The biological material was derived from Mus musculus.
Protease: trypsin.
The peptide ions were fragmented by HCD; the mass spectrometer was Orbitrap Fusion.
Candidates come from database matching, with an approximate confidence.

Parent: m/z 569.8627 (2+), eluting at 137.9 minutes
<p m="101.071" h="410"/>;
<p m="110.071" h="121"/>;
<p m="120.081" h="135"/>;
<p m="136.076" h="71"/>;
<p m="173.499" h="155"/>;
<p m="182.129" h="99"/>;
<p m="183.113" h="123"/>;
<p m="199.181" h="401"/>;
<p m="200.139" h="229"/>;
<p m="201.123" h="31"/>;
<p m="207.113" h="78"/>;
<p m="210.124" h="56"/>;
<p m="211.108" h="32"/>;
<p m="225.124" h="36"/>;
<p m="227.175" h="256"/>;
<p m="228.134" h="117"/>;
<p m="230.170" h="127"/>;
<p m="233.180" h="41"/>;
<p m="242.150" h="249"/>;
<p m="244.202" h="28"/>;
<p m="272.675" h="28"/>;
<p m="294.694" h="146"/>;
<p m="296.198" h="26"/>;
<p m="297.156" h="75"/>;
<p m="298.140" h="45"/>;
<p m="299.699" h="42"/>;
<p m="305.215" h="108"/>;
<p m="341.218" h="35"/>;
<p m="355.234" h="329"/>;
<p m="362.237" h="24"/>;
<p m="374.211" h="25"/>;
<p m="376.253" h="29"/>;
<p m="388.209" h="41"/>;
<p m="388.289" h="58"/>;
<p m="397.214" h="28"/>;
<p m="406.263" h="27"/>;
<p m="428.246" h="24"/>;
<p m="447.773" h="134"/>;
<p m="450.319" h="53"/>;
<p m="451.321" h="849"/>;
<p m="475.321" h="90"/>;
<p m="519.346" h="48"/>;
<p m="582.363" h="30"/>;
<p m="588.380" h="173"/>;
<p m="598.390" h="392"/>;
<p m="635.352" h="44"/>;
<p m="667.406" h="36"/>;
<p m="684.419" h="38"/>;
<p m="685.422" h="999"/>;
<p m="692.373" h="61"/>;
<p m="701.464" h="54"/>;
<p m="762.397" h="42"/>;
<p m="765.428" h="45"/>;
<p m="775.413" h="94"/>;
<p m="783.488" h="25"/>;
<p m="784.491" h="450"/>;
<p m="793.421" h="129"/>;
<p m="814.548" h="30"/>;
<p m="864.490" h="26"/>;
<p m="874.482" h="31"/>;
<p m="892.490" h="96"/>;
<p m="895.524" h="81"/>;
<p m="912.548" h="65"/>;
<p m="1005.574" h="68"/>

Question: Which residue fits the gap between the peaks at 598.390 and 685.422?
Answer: The match is serine (S): gap 87.032, residue mass 87.032.

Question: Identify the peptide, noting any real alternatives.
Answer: ILQVSFK[TMTpro] 0.98

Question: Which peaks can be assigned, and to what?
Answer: Q immonium (101.07), F immonium (120.08), a2 (199.18), int. QV-CO (200.14), b2 (227.18), int. QV (228.13), int. LQ (242.15), whole tag (305.22), int. LQV (341.22), b3 (355.23), y5-H2O 2+ (447.77), y1 (451.32), y2 (598.39), y3-H2O (667.41), y3 (685.42), y4 (784.49), y5-NH3 (895.52), y5 (912.55)